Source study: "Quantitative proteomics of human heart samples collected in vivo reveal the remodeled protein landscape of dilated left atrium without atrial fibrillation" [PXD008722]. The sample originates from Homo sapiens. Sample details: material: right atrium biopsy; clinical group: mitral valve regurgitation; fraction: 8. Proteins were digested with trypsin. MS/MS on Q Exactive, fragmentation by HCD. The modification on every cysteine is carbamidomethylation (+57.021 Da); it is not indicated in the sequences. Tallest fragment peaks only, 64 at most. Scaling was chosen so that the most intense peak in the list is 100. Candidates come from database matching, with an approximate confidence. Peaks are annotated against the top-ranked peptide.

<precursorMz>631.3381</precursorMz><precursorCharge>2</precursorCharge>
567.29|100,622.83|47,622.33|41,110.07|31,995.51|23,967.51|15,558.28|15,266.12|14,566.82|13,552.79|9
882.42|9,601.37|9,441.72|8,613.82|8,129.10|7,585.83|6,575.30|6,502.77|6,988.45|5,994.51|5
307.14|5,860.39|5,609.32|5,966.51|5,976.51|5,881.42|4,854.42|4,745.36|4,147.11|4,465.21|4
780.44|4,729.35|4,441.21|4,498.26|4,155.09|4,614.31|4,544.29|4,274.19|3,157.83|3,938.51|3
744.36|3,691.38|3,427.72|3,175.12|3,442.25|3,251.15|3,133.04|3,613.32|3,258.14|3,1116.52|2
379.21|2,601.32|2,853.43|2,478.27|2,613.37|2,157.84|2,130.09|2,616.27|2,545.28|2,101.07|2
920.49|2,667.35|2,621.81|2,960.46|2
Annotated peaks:
- 147.11: y1 +K
- 307.14: y2 +C
- 465.21: y4 +GT
- 691.38: y6 +IL
- 442.25: b3 +ERR
- 478.27: b8^2
- 558.28: b9^2 +C
- 129.10: y1-18
- 130.09: y1-17
- 667.35: b5-17
- 780.44: b6-17
- 938.51: b8-17
- 622.33: parent-18^2
- 622.83: parent-17^2
- 133.04: imm C(cam)
Top candidate: ERREILGTCK (prob. 99%)
Mods: only the fixed ones; Chemical formula: C51H92N18O17S; Theoretical neutral mass: 1260.6609 Da; Precursor error: +0.6 ppm; Explained intensity: 28%; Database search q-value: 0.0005; Species: Homo sapiens; Residues the ladder does not order: E1-R3, G7-T8